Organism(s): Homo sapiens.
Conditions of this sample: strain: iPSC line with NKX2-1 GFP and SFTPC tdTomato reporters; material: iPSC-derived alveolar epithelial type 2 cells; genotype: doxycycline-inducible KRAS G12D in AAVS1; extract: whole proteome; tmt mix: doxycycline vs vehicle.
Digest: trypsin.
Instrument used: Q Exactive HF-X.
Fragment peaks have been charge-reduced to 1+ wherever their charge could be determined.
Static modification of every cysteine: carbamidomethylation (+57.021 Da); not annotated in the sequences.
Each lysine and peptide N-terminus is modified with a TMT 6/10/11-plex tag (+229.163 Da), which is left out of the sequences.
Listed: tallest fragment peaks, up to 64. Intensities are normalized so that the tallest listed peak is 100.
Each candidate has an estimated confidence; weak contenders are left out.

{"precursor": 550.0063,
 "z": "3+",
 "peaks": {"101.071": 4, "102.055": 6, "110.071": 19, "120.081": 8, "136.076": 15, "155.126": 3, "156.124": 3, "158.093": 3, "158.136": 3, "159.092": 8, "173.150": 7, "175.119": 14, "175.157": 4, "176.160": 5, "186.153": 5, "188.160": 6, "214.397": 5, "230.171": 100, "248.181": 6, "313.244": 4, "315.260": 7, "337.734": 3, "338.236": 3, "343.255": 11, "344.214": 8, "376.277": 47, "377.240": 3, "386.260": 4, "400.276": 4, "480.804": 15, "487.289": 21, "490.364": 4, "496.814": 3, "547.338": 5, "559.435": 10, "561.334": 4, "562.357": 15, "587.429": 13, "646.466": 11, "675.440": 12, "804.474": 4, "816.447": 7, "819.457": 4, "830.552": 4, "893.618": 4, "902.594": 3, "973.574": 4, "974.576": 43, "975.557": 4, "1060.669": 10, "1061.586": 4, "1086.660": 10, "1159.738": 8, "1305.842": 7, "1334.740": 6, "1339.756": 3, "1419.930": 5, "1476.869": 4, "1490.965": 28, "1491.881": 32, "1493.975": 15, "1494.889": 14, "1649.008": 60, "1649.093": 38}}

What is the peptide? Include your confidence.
{"KSPSDLWK": 0.99}

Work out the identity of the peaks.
{"376.277": "y1", "562.357": "y2", "675.440": "y3", "1061.586": "y7", "587.429": "b1", "337.734": "b2^2", "386.260": "b3^2", "973.574": "b5", "487.289": "b5^2", "1086.660": "b6", "559.435": "a1", "646.466": "a2", "159.092": "Imm-W", "230.171": "tag ion"}

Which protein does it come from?
DNA topoisomerase 2-alpha (TOP2A, P11388), residues 1161 to 1168; the same sequence is also encoded elsewhere (other genes: 1).

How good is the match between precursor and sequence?
m/z calculated: 550.0061. Resulting error: +0.4 ppm.

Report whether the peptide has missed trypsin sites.
Missed cleavages: 1; C-terminal to K1.

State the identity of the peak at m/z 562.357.
That's y2 at m/z 562.357, in other words the last 2 residues (WK), charge 1+.